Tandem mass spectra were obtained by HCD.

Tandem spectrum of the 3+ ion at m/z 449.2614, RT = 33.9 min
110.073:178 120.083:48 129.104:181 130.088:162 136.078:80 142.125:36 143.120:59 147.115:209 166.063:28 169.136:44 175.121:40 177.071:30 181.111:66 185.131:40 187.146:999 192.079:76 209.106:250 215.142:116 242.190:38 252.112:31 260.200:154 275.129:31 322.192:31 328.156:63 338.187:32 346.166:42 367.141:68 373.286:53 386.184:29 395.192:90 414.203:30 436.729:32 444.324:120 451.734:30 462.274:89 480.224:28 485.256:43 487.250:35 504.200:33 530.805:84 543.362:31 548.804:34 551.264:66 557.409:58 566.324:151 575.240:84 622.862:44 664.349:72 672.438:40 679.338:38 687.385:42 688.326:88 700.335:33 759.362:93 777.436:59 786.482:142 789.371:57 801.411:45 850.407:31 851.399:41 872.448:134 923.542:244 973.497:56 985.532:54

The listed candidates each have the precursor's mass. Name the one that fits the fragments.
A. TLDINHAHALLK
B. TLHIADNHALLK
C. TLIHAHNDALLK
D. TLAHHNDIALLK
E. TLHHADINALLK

The answer is D. The matched b and y ions number 11 for A, 11 for B, 11 for C, 19 for D and 12 for E.

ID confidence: very high, 99%
What each peak is: 147.12 y1+ | 260.20 y2+ | 373.29 y3+ | 187.15 y3++ | 444.32 y4+ | 557.41 y5+ | 672.44 y6+ | 786.48 y7+ | 923.54 y8+ | 462.27 y8++ | 530.81 y9++ | 566.32 y10++ | 622.86 y11++ | 215.14 b2+ | 789.37 b7+ | 395.19 b7++ | 451.73 b8++ | 973.50 b9+ | 487.25 b9++ | 129.10 y1-H2O+ | 130.09 y1-NH3+ | 242.19 y2-H2O+ | 386.18 b7-H2O++ | 181.11 int AH-CO | 185.13 int LA | 209.11 int AH | 252.11 int HN | 275.13 int HH | 322.19 int LAH | 346.17 int AHH | 367.14 int HND | 414.20 int NDIA | 480.22 int HNDI | 504.20 int HHND | 110.07 immonium H